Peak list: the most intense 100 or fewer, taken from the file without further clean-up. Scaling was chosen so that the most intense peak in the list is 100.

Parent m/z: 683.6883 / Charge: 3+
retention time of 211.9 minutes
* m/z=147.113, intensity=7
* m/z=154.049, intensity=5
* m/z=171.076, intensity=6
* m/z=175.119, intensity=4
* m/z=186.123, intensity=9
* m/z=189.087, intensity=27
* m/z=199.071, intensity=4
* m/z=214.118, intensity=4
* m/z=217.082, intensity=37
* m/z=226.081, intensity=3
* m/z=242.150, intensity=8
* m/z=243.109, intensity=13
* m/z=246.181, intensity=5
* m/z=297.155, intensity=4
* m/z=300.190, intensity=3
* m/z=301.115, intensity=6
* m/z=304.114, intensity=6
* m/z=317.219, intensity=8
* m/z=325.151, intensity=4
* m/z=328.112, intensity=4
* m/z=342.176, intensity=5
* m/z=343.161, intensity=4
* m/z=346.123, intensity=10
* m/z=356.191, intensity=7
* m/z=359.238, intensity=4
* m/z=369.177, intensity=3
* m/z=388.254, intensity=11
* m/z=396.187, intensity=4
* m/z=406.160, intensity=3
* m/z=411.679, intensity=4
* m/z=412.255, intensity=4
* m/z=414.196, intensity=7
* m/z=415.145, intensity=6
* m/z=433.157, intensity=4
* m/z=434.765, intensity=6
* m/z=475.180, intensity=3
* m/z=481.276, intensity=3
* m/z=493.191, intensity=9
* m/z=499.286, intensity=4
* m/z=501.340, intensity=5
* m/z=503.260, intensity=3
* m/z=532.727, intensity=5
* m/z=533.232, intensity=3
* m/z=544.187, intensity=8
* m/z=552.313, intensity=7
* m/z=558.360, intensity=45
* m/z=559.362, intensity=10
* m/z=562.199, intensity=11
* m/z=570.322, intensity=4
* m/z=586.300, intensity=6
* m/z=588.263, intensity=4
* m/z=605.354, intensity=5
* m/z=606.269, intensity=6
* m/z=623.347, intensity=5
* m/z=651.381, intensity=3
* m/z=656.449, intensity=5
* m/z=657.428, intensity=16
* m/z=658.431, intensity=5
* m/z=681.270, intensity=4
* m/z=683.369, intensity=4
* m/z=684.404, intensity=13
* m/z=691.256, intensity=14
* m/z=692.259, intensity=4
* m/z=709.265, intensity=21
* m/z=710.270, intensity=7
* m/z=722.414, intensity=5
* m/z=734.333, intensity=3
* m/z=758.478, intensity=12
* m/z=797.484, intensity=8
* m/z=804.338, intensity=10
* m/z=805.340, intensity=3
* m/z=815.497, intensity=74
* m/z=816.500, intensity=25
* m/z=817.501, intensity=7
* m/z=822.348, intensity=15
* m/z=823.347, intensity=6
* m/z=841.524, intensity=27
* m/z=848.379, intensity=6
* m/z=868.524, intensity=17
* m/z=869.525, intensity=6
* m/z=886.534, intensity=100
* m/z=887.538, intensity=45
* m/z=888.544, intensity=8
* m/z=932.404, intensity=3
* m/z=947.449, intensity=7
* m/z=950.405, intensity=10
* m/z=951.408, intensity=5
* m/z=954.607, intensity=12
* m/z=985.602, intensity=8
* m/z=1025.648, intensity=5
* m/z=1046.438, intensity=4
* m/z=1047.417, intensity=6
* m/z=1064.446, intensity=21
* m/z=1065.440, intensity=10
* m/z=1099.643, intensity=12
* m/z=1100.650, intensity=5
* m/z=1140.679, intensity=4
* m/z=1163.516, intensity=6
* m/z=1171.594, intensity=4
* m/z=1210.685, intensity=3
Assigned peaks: [(147.113, "y1"), (246.181, "y2"), (317.219, "y3"), (388.254, "y4"), (501.340, "y5"), (558.360, "y6"), (657.428, "y7"), (758.478, "y8"), (815.497, "y9"), (886.534, "y10"), (985.602, "y11"), (1099.643, "y12"), (217.082, "b2"), (304.114, "b3"), (433.157, "b4"), (562.199, "b5"), (709.265, "b6"), (822.348, "b7"), (950.405, "b8"), (1064.446, "b9"), (1163.516, "b10"), (300.190, "y3-17"), (797.484, "y9-18"), (868.524, "y10-18"), (434.765, "y10-18^2"), (1210.685, "y13-17"), (605.354, "y13-18^2"), (199.071, "b2-18"), (415.145, "b4-18"), (544.187, "b5-18"), (691.256, "b6-18"), (804.338, "b7-18"), (932.404, "b8-18"), (1046.438, "b9-18"), (1047.417, "b9-17"), (189.087, "a2"), (681.270, "a6"), (186.123, "int. NV-28"), (214.118, "int. NV"), (242.150, "int. IQ"), (243.109, "int. QN"), (328.112, "int. ESE-18"), (342.176, "int. QNV"), (346.123, "int. ESE"), (356.191, "int. IQN"), (406.160, "int. EEF"), (493.191, "int. SEEF"), (503.260, "int. FIQN"), (559.362, "y6 iso1"), (658.431, "y7 iso1"), (692.259, "b6-18 iso1"), (710.270, "b6 iso1"), (805.340, "b7-18 iso1"), (816.500, "y9 iso1"), (817.501, "y9 iso2"), (823.347, "b7 iso1"), (869.525, "y10-18 iso1"), (887.538, "y10 iso1"), (888.544, "y10 iso2"), (951.408, "b8 iso1"), (1065.440, "b9 iso1"), (1100.650, "y12 iso1")]
Leading candidate: SESEEFIQNVAGTVGLAAVK
Match confidence: confident
Mods: none
Elemental formula: C89H145N23O32
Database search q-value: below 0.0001
Order taken from the database: S1-E2

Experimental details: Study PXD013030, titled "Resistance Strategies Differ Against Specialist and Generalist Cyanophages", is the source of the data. Conditions of this sample: organism: Synechococcus; treatment: uninfected. Protein digestion was performed with trypsin. The peptide ions were fragmented by HCD; the mass spectrometer was Q Exactive.